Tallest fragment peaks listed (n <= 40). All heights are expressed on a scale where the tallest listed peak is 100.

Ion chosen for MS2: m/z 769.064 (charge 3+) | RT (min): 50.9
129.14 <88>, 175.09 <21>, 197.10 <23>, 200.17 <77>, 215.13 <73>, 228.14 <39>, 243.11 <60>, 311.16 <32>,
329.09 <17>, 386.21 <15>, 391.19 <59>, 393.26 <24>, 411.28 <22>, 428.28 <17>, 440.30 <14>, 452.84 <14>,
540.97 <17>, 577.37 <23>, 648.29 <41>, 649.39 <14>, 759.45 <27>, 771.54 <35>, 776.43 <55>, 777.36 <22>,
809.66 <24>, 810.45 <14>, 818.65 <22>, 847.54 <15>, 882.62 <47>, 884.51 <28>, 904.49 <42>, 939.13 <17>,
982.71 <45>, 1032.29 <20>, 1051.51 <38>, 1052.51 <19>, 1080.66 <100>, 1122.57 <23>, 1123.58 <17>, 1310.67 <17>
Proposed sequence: ELVSLKQEQQAFKQAADSER [firm, 99%]
Modifications: none
Chemical formula: C98H161N29O35
Theoretical neutral mass: 2304.1710 Da
Intensity explained: 53%
Backbone bonds with an ion: 12 of 19
Stretches of unproven order: E1-L2, Q7-Q10, A15-D17, S18-E19
Interpreted peaks:
- y1, 175.09
- a2, 215.13
- b2, 243.11
- y3, 391.19
- b4-18, 411.28
- y8^2, 452.84
- y5 or b15^3, 577.37
- y6, 648.29
- y6 M+1, 649.39
- y7, 776.43
- y7 M+1, 777.36
- y14^2, 818.65
- y15^2, 882.62
- y8, 904.49
- y16^2, 939.13
- y17^2, 982.71
- y18^2, 1032.29
- y9, 1051.51
- y9 M+1, 1052.51
- y10, 1122.57
- y10 M+1, 1123.58

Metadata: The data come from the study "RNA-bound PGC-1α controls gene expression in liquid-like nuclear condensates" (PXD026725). The sample was sourced from Mus musculus. The proteins were cleaved with trypsin. Expect fragment mass errors of up to 0.5 m/z.